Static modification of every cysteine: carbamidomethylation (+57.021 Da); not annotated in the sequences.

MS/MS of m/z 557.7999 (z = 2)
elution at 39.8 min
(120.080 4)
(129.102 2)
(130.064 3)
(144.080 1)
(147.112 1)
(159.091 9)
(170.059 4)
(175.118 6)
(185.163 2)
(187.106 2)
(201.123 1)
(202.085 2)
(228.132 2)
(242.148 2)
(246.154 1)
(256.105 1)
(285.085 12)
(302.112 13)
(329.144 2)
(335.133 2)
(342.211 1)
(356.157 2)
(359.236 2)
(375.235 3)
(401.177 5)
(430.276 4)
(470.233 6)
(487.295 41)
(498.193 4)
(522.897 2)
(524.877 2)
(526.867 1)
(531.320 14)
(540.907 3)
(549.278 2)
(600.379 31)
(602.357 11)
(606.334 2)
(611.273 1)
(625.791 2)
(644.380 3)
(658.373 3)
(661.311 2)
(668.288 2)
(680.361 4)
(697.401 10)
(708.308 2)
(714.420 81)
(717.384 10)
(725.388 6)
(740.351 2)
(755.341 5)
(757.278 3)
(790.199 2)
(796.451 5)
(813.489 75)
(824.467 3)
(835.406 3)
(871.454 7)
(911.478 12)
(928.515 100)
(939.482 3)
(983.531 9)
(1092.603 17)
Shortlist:
#1 WDVNLGALAR (firm, 99%)
Chemical formula: C50H79N15O14
Calculated monoisotopic mass: 1113.5931 Da
Matched intensity: 67%
Bonds covered: 9 of 9
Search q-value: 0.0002
Residues the ladder does not order: none
Fragment assignments:
- y9, 928.515
- y7, 714.420
- y8, 813.489
- y5, 487.295
- y6, 600.379
- b2, 302.112
- y7-NH3, 697.401
- Imm-W, 159.091
- y1, 175.118
- b3, 401.177
- b4-NH3, 498.193
- y4, 430.276
- int LGA, 242.148
- y3, 359.236
- int DVN, 329.144
- int NL, 228.132
- y3-NH3, 342.211
- b5-NH3, 611.273
- y2, 246.154

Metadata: Origin (species): Polytomella sp. SAG 198.80. The sample: strain: SAG 198.80; material: cells; medium: HAP medium with acetate (1 gC/L); time: exponential growth phase. Digestion protease: trypsin. Data acquired on Q Exactive HF.